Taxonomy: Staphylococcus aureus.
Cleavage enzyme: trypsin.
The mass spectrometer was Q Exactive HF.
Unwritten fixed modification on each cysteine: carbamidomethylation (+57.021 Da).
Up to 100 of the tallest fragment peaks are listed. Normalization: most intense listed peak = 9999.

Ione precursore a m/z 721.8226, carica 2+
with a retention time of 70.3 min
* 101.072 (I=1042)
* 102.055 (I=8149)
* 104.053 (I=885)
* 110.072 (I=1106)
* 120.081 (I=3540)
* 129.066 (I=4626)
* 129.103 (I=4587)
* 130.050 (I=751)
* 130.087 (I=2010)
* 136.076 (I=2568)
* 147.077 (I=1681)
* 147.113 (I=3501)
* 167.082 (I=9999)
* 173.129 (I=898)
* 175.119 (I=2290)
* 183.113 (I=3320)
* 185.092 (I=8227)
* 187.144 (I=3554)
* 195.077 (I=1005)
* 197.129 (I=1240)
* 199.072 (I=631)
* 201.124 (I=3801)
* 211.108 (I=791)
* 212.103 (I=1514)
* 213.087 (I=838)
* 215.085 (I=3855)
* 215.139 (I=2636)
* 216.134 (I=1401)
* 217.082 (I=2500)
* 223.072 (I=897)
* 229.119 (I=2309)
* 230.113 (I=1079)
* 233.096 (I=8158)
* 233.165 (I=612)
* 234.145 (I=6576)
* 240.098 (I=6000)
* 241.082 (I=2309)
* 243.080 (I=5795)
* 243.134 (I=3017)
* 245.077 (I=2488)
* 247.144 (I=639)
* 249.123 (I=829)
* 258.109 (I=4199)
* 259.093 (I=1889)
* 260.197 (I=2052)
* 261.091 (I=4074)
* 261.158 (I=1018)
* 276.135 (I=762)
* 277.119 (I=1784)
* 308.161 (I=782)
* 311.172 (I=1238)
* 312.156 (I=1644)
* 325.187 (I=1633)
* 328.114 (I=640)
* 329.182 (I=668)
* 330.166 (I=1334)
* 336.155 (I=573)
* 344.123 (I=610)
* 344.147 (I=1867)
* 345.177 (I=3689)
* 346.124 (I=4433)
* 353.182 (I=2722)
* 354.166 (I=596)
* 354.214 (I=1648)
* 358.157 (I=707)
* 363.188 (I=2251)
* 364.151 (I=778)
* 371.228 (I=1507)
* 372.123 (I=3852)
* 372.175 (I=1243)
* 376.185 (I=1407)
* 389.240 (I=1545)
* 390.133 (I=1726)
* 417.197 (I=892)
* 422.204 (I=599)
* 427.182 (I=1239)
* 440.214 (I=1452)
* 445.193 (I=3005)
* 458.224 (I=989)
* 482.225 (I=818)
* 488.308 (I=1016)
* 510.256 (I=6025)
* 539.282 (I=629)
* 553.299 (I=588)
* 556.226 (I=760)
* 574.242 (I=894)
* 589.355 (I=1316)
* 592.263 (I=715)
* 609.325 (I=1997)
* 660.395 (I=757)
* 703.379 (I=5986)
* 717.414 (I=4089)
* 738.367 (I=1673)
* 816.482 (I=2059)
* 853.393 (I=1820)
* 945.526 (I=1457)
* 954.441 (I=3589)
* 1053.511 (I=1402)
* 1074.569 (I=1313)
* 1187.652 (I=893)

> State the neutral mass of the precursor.
The calculation (m/z − 1.00728) × 2 returns 1441.631 Da.

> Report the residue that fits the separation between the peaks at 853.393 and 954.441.
The residue mass of threonine (T) is 101.048, which matches the gap of 101.048.

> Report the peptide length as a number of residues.
12 residues.

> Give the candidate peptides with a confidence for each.
* EMEVTDEVFESK | high, 99%

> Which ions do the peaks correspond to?
233.096 is a2+, 102.055 is a1+, 234.145 is y2+, 510.256 is y4+, 243.080 is b2-H2O+, 129.103 is y1-H2O+, 346.124 is TDE internal, 261.091 is b2+, 372.123 is b3-H2O+, 345.177 is y3-H2O+, 954.441 is y8+, 120.081 is imm. F, 147.113 is y1+, 445.193 is EVTD internal, 363.188 is y3+, 130.087 is y1-NH3+, 609.325 is y5+, 344.147 is DEV internal, 853.393 is y7+, 390.133 is b3+, 738.367 is y6+, 312.156 is EVT-H2O internal, 376.185 is EVF internal, 1053.511 is y9+, 216.134 is y2-H2O+, 330.166 is EVT internal, 104.053 is imm. M, 364.151 is FES internal, 328.114 is TDE-H2O internal